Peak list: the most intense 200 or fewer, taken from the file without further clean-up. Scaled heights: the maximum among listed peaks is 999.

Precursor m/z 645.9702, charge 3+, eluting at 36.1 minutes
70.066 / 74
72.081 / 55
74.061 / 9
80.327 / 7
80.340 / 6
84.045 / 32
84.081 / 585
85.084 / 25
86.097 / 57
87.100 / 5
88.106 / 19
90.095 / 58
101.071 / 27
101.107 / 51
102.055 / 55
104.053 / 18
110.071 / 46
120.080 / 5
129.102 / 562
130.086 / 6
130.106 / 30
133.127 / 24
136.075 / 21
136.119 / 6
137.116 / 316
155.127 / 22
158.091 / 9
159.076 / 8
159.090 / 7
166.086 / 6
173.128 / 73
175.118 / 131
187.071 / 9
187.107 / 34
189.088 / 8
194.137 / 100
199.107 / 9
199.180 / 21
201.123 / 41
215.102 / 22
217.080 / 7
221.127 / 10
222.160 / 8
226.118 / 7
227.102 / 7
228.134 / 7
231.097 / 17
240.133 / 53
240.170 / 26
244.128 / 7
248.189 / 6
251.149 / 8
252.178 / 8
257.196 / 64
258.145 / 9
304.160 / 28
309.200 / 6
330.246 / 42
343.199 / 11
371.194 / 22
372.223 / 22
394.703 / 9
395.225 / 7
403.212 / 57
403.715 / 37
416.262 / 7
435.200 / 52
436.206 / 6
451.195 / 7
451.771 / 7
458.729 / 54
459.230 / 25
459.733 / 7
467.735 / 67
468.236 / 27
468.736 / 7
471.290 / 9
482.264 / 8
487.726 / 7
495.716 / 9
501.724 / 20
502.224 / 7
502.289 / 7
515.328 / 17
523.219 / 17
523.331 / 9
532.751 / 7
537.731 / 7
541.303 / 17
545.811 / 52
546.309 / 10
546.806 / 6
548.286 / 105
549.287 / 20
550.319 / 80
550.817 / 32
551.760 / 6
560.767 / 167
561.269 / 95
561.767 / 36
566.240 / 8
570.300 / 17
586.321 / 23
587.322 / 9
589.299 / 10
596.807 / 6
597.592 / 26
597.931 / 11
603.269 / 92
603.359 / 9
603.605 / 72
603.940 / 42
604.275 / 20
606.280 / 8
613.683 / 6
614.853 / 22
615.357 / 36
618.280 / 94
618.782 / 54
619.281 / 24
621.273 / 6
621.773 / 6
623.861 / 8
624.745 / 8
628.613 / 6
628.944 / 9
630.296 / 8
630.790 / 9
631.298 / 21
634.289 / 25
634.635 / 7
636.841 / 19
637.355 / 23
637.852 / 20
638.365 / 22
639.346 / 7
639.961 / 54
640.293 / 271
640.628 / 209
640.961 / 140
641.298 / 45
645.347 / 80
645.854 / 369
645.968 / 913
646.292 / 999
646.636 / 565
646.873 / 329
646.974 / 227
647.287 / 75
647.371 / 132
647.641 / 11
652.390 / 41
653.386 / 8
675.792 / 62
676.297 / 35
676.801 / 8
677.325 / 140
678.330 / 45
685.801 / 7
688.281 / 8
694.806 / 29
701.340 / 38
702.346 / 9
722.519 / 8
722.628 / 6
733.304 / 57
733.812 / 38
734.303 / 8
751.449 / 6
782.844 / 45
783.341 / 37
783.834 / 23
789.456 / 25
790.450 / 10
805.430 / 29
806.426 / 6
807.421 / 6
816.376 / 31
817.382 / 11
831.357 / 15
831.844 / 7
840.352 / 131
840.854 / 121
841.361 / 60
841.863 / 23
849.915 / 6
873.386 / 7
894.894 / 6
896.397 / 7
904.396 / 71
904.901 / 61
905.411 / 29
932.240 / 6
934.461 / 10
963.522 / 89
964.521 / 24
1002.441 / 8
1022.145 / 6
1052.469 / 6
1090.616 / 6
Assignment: KKDVDDDGEEKELMER (confidence 99%)
Molecular formula: C78H130N22O33S; Matched intensity: 55%; Source protein: ATP-binding cassette sub-family F member 1 (ABCF1, Q8NE71); Protein positions: 85-100; Protein's organism: Homo sapiens; Observed mass: 1934.889 Da
Labelled peaks: Imm-V = 72.081 | Imm-E-H2O = 84.045 | Imm-K-NH3 = 84.081 | Imm-K-NH3 M+1 = 85.084 | Imm-L/I = 86.097 | Imm-L/I M+1 = 87.100 | a1 = 101.107 | Imm-E = 102.055 | Imm-M = 104.053 | b2++ = 129.102 | y1-NH3 = 158.091 | int. GE-CO = 159.076 | y1 = 175.118 | int. GE = 187.071 | int. DV-CO = 187.107 | int. DV = 215.102 | int. EK-H2O = 240.133 | b2-NH3 = 240.170 | int. KD = 244.128 | b2 = 257.196 | int. EK = 258.145 | y2 = 304.160 | b3 = 372.223 | y6-NH3++ = 394.703 | y6++ = 403.212 | y6++ M+1 = 403.715 | y3 = 435.200 | y3 M+1 = 436.206 | y7-H2O++ = 458.729 | y7-H2O++ M+1 = 459.230 | y7-H2O++ M+2 = 459.733 | y7++ = 467.735 | y7++ M+1 = 468.236 | y7++ M+2 = 468.736 | b4 = 471.290 | b9++ = 501.724 | b9++ M+1 = 502.224 | y4 = 548.286 | y4 M+1 = 549.287 | y9-H2O++ = 551.760 | y9++ = 560.767 | y9++ M+1 = 561.269 | y9++ M+2 = 561.767 | b10++ = 566.240 | b5 = 586.321 | b5 M+1 = 587.322 | y15+++ = 603.269 | y15+++ M+1 = 603.605 | y15+++ M+2 = 603.940 | y15+++ M+3 = 604.275 | y10++ = 618.280 | y10++ M+1 = 618.782 | y10++ M+2 = 619.281 | b11++ = 630.296 | p-H2O+++ = 639.961 | p-NH3+++ = 640.293 | p-NH3+++ M+1 = 640.628 | p-NH3+++ M+2 = 640.961 | p-NH3+++ M+3 = 641.298 | p+++ = 645.968 | y11++ = 675.792 | y11++ M+1 = 676.297 | y11++ M+2 = 676.801 | y5 = 677.325 | y5 M+1 = 678.330 | b12-H2O++ = 685.801 | b12++ = 694.806 | b6 = 701.340 | b6 M+1 = 702.346 | y12++ = 733.304 | y12++ M+1 = 733.812 | y13++ = 782.844 | y13++ M+1 = 783.341 | y6 = 805.430 | y6 M+1 = 806.426 | b7 = 816.376 | b7 M+1 = 817.382 | y14-H2O++ = 831.357 | y14-NH3++ = 831.844 | y14++ = 840.352 | y14++ M+1 = 840.854 | y14++ M+2 = 841.361 | y14++ M+3 = 841.863 | b8 = 873.386 | y15++ = 904.396 | y15++ M+1 = 904.901 | y7 = 934.461 | b9 = 1002.441

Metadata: The sample analysed here came from Homo sapiens. Experimental condition: strain: U2OS; material: cells; extract: cytosolic fraction; method: SILAC labelling, Q Exactive. Proteolysis was carried out with trypsin. Dissociation method: HCD.